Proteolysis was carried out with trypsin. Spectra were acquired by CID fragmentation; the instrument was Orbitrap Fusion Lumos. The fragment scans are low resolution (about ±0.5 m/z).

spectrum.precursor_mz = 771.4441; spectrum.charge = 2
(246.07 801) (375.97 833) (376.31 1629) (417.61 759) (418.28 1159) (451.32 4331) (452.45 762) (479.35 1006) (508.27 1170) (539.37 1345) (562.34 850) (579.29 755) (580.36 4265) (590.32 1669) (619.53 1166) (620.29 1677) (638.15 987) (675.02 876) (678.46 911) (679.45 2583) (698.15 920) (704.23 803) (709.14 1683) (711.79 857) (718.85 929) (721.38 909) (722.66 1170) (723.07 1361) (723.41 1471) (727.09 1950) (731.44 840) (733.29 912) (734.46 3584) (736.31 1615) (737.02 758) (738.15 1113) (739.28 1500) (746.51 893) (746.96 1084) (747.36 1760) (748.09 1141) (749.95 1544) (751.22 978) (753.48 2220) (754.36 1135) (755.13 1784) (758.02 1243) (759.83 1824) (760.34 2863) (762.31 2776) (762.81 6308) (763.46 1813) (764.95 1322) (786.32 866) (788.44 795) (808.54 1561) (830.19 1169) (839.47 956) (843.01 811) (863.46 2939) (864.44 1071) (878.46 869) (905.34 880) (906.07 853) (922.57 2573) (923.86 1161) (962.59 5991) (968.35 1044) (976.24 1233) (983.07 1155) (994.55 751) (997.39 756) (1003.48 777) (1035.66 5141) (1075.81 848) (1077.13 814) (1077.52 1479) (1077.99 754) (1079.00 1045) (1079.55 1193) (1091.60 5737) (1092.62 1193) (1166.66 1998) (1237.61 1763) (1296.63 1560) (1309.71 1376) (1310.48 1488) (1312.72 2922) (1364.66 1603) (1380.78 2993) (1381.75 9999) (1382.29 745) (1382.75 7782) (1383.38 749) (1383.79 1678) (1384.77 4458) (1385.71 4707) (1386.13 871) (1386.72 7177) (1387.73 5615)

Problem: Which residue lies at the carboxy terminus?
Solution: Residue: lysine (K).

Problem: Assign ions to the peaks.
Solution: 762.81 = precursor-H2O++, 962.59 = b6, 1091.60 = b7, 1035.66 = y6, 451.32 = y1, 580.36 = y2, 734.46 = b4, 863.46 = b5, 679.45 = y3, 922.57 = y5, 1166.66 = y7, 620.29 = b3, 376.31 = b1, 808.54 = y4, 1092.62 = b7 iso1, 864.44 = b5 iso1, 479.35 = a2, 562.34 = y2-H2O, 452.45 = y1 iso1

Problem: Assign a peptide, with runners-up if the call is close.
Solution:
- (+304.21)-AMLNEVEK(+304.21) 99%

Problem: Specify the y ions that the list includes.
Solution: y1, y2, y3, y4, y5, y6 and y7.

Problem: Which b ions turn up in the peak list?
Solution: b1, b3, b4, b5, b6 and b7.

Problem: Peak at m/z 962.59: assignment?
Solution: The identity of the m/z 962.59 peak is b6: the first 6 residues (AMLNEV), charge 1+.